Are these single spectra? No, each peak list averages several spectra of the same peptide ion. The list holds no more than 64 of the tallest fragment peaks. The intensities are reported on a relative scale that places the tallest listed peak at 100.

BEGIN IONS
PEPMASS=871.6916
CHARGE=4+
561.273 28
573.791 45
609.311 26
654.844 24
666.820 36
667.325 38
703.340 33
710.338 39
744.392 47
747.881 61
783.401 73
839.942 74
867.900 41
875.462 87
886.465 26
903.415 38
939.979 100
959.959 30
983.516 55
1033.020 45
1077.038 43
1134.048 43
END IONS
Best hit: LAPEHPVPAAYADSWEALAWVVSHLAAAGDNVR (0.90)
Modified residues: none; Formula: C159H235N43O46; Calculated monoisotopic mass: 3482.7371 Da; Intensity explained: 90%; Bond coverage: 13 of 32
Assignments: y9 at 886.465, y13 2+ at 654.844, y14 2+ at 747.881, y15 2+ at 783.401, y16 2+ at 839.942, y17 2+ at 875.462, y18 2+ at 939.979, y19 2+ at 1033.020, y21 2+ at 1134.048, b7 at 744.392, b10 at 983.516, b11 2+ at 573.791, b12 2+ at 609.311, b13 2+ at 666.820, b14 2+ at 710.338, b16 2+ at 867.900, b17 2+ at 903.415, b18 2+ at 959.959, b13 2+ isotope at 667.325

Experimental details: The sample was sourced from Zea mays. Method used for fragmentation: CID.